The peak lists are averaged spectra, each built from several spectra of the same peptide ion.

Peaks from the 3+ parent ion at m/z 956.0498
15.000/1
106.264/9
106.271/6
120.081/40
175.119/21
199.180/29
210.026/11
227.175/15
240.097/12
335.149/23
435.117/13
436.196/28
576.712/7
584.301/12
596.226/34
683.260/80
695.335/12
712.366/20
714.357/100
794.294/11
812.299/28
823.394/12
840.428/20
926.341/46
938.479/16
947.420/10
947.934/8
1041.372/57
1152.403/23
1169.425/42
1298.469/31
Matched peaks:
- y1, 175.119
- y2, 335.149
- y3, 436.196
- y4, 596.226
- y5, 683.260
- y6, 812.299
- y7, 926.341
- y8, 1041.372
- y9, 1169.425
- y10, 1298.469
- b2, 227.175
- b5, 584.301
- b6, 712.366
- b7, 840.428
- y6-H2O, 794.294
- y9-NH3, 1152.403
- y9-NH3++, 576.712
- b6-NH3, 695.335
- b7-NH3, 823.394
- a2, 199.180
- internal-DGM[+15.9949]D, 435.117
- imm F, 120.081
Suggested sequence: IINENQQFDGM[+15.9949]DFEQDNESC[+57.0215]TC[+57.0215]R
How sure: very strong, 99%
Chemical formula: C114H172N34O47S3
Calculated monoisotopic mass: 2865.1276 Da
Intensity explained: 78%
Backbone bonds with an ion: 14 of 22
Order taken from the database: N3-N5, F8-F13

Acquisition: The sample analysed here came from Escherichia coli. Precursors were fragmented using HCD.